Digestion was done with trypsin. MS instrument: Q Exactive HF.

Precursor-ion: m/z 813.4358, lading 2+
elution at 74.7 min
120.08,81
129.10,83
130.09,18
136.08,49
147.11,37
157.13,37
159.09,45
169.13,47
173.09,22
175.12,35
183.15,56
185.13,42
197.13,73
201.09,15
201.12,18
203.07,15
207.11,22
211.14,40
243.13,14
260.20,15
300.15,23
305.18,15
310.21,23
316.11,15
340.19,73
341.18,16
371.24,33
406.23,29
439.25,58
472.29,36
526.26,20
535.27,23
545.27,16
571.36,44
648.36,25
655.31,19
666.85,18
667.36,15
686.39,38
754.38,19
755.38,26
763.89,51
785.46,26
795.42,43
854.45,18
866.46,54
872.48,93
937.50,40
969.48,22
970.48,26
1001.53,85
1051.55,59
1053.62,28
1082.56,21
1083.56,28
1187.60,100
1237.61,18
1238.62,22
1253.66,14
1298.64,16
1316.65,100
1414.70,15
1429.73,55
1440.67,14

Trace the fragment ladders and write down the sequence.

The precursor has m/z 813.4358 and charge 2+, which gives a neutral mass of 1624.857 Da.

For the y series, read from the C-terminus and start from water plus a proton (19.018):
y1 175.12: +156.10 = R
y3 371.24: +196.12 = tentatively P + V, order unknown
y4 472.29: +101.05 = T
y5 571.36: +99.07 = V
y6 686.39: +115.03 = D
y7 785.46: +99.07 = V
y8 872.48: +87.02 = S
y9 1001.53: +129.05 = E
y10 1187.60: +186.07 = W
y11 1316.65: +129.05 = E
y12 1429.73: +113.08 = L/I
Going from the last y ion to the whole peptide (MH+): 196.13 = tentatively P + V, order unknown

b ladder, starting at 1.007 for a proton, read from the N-terminus:
b2 197.13: +196.12 = tentatively P + V, order unknown
b3 310.21: +113.08 = L/I
b4 439.25: +129.04 = E
b6 754.38: +315.13 = tentatively E + W, order unknown

That gives (196.12 Da)LEWESVDVT(196.12 Da)R; these steps do not settle the rest. Leu and Ile weigh the same, so both are written L.

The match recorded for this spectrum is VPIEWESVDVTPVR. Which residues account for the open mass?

- VP: calculated 196.121, observed 196.12
- PV: calculated 196.121, observed 196.12
Calculated mass 1624.846 Da; observed 1624.857 Da.

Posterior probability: 90%
Peak assignments: 175.12 is y1, 371.24 is y3, 472.29 is y4, 571.36 is y5, 686.39 is y6, 785.46 is y7, 872.48 is y8, 1001.53 is y9, 1187.60 is y10, 1316.65 is y11, 1429.73 is y12, 763.89 is y13++, 197.13 is b2, 310.21 is b3, 439.25 is b4, 754.38 is b6, 1298.64 is y11-H2O, 755.38 is y13-NH3++, 1237.61 is b11-H2O, 169.13 is a2, 183.15 is internal PI-CO, 201.12 is internal VT, 211.14 is internal PI, 243.13 is internal IE, 340.19 is internal PIE, 526.26 is internal PIEW, 655.31 is internal PIEWE, 159.09 is imm. W, 1238.62 is b11-H2O 13C